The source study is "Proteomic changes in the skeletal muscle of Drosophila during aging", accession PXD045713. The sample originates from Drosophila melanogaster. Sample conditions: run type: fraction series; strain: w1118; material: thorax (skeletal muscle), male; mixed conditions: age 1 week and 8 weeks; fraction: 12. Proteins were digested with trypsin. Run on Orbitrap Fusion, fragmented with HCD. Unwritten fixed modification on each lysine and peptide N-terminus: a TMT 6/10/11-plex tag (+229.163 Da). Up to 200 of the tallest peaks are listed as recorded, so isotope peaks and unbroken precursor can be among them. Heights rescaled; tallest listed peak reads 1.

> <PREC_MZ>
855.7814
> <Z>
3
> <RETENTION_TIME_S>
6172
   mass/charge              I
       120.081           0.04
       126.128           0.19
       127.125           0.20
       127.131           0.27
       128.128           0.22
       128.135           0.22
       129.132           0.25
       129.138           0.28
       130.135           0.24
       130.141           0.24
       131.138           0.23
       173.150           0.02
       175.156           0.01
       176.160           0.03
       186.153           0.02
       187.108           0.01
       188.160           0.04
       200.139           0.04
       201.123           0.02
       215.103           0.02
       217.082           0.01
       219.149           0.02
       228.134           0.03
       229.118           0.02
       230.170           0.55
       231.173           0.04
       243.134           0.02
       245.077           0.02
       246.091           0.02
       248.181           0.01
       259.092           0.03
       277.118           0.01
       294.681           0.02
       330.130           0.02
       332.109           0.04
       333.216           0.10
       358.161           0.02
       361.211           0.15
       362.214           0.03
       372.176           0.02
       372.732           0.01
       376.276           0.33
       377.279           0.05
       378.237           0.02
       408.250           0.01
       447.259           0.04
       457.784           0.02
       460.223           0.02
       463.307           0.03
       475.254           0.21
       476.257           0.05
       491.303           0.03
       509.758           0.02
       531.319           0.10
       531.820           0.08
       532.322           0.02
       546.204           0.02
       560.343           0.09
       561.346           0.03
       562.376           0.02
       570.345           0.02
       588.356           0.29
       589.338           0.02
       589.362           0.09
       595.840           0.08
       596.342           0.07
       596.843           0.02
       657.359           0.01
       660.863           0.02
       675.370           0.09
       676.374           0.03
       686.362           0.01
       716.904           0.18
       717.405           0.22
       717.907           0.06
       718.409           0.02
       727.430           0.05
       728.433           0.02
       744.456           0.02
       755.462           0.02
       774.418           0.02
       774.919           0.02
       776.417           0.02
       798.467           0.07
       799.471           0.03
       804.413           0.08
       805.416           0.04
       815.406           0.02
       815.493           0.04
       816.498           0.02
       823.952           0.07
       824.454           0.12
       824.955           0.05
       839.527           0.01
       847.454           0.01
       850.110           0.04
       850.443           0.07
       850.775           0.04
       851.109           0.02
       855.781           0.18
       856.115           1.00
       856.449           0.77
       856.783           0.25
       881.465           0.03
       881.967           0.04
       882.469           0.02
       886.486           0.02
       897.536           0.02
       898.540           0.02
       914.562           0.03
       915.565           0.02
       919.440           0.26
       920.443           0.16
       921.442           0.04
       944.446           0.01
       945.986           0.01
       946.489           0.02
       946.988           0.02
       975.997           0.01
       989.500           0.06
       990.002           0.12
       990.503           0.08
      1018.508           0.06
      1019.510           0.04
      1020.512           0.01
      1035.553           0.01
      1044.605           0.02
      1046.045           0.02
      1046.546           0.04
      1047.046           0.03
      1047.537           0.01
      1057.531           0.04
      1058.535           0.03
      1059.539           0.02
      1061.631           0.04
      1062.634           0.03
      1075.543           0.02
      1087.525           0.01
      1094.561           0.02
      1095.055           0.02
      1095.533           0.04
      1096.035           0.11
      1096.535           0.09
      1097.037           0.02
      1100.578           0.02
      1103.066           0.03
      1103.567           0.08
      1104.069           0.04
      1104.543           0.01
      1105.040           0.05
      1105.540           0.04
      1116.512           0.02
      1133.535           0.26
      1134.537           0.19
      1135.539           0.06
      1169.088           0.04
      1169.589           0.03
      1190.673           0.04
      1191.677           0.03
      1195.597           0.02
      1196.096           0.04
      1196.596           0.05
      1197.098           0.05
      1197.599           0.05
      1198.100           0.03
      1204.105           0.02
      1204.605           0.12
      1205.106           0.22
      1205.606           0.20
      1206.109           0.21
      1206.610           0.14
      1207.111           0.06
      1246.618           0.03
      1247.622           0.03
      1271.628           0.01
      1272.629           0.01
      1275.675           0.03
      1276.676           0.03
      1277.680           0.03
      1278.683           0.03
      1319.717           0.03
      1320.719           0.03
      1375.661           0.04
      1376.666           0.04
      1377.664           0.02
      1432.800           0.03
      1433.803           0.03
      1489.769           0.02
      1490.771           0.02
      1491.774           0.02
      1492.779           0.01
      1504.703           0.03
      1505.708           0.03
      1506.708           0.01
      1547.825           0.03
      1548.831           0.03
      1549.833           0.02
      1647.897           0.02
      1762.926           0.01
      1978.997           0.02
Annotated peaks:
376.276	y1
491.303	y2
588.356	y3
294.681	y3++
744.456	y4
372.732	y4++
815.493	y5
408.250	y5++
914.562	y6
457.784	y6++
1061.631	y7
531.319	y7++
1190.673	y8
595.840	y8++
1319.717	y9
1432.800	y10
716.904	y10++
1547.825	y11
774.418	y11++
823.952	y12++
881.465	y13++
945.986	y14++
1046.045	y16++
1103.066	y17++
361.211	b1
475.254	b2
675.370	b4
804.413	b5
919.440	b6
1018.508	b7
1133.535	b8
1246.618	b9
1375.661	b10
1504.703	b11
989.500	b15++
1095.533	b17++
570.345	y3-H2O
727.430	y4-NH3
798.467	y5-NH3
897.536	y6-NH3
1044.605	y7-NH3
1094.561	y17-NH3++
657.359	b4-H2O
1116.512	b8-NH3
333.216	a1
447.259	a2
560.343	a3
776.417	a5
1105.540	a8
850.110	precursor-NH3+++
855.781	precursor+++
187.108	int(DV-CO)
200.139	int(NL-CO)
201.123	int(LS)
215.103	int(DV)
217.082	int(SE)
228.134	int(NL)
229.118	int(DL)
243.134	int(LE)
245.077	int(ED)
259.092	int(EE)
277.118	int(EF)
330.130	int(DVD)
332.109	int(SED)
358.161	int(DLE)
372.176	int(LEE)
120.081	F immonium
230.170	whole tag
126.128	tag reporter
127.125	tag reporter
127.131	tag reporter
128.128	tag reporter
128.135	tag reporter
129.132	tag reporter
129.138	tag reporter
130.135	tag reporter
130.141	tag reporter
131.138	tag reporter
231.173	whole tag iso1
362.214	b1 iso1
377.279	y1 iso1
476.257	b2 iso1
531.820	y7++ iso1
532.322	y7++ iso2
561.346	a3 iso1
589.362	y3 iso1
596.342	y8++ iso1
596.843	y8++ iso2
676.374	b4 iso1
717.405	y10++ iso1
717.907	y10++ iso2
718.409	y10++ iso3
728.433	y4-NH3 iso1
774.919	y11++ iso1
799.471	y5-NH3 iso1
805.416	b5 iso1
816.498	y5 iso1
824.454	y12++ iso1
824.955	y12++ iso2
850.443	precursor-NH3+++ iso1
850.775	precursor-NH3+++ iso2
851.109	precursor-NH3+++ iso3
881.967	y13++ iso1
882.469	y13++ iso2
898.540	y6-NH3 iso1
915.565	y6 iso1
920.443	b6 iso1
921.442	b6 iso2
946.489	y14++ iso1
946.988	y14++ iso2
990.002	b15++ iso1
990.503	b15++ iso2
1019.510	b7 iso1
1020.512	b7 iso2
1046.546	y16++ iso1
1047.046	y16++ iso2
1062.634	y7 iso1
1095.055	y17-NH3++ iso1
1103.567	y17++ iso1
1104.069	y17++ iso2
1134.537	b8 iso1
1135.539	b8 iso2
1191.677	y8 iso1
1247.622	b9 iso1
1320.719	y9 iso1
1376.666	b10 iso1
1377.664	b10 iso2
1433.803	y10 iso1
1505.708	b11 iso1
1506.708	b11 iso2
1548.831	y11 iso1
1549.833	y11 iso2
Possible identities:
* MNLSEDVDLEEFVARPDK (confidence 0.99)
PTMs: only the fixed ones; Chemical formula: C106[13C]8H183N25[15N]2O37S; Order not fixed by the main ion series: L3-S4